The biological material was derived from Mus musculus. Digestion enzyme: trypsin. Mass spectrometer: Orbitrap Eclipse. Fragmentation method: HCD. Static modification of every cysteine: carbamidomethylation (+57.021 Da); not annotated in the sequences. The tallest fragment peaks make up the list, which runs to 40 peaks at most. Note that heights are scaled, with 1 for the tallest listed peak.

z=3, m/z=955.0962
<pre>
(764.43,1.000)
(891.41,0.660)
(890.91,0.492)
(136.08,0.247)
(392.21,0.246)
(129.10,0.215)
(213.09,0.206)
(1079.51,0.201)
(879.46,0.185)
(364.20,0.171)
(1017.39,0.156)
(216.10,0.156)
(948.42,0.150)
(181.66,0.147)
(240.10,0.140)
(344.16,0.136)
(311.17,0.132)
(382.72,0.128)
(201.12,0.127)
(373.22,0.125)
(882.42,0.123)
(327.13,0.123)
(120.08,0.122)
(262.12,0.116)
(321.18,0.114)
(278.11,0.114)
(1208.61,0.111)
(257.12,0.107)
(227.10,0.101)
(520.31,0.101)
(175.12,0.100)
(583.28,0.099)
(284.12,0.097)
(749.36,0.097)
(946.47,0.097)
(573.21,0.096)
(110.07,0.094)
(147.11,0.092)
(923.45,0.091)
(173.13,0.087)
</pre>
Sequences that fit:
#1 LSQQSYNFDPDACEESLDPFKASSK (high, 90%)
Calculated mass: 2862.2654 Da | Error: +0.5 ppm | Explained intensity: 71% | Cleavages seen: 9 of 24 | Taxon: Mus musculus
Ion assignments:
<pre>
(764.43,1.000) (y7)
(891.41,0.660) (y16^2 13C)
(890.91,0.492) (y16^2)
(136.08,0.247) (Imm-Y)
(392.21,0.246) (y4)
(129.10,0.215) (y1-H2O)
(213.09,0.206) (internal DP)
(1079.51,0.201) (n/a)
(879.46,0.185) (y8)
(364.20,0.171) (n/a)
(1017.39,0.156) (n/a)
(216.10,0.156) (internal SQ)
(948.42,0.150) (y17^2)
(181.66,0.147) (n/a)
(240.10,0.140) (n/a)
(344.16,0.136) (internal SQQ)
(311.17,0.132) (b3-H2O)
(382.72,0.128) (y7^2)
(201.12,0.127) (b2)
(373.22,0.125) (n/a)
(882.42,0.123) (n/a)
(327.13,0.123) (n/a)
(120.08,0.122) (Imm-F)
(262.12,0.116) (internal NF)
(321.18,0.114) (y3)
(278.11,0.114) (internal YN)
(1208.61,0.111) (n/a)
(257.12,0.107) (internal QQ)
(227.10,0.101) (n/a)
(520.31,0.101) (y5)
(175.12,0.100) (n/a)
(583.28,0.099) (n/a)
(284.12,0.097) (internal PDA)
(749.36,0.097) (n/a)
(946.47,0.097) (n/a)
(573.21,0.096) (n/a)
(110.07,0.094) (n/a)
(147.11,0.092) (y1)
(923.45,0.091) (n/a)
(173.13,0.087) (a2)
</pre>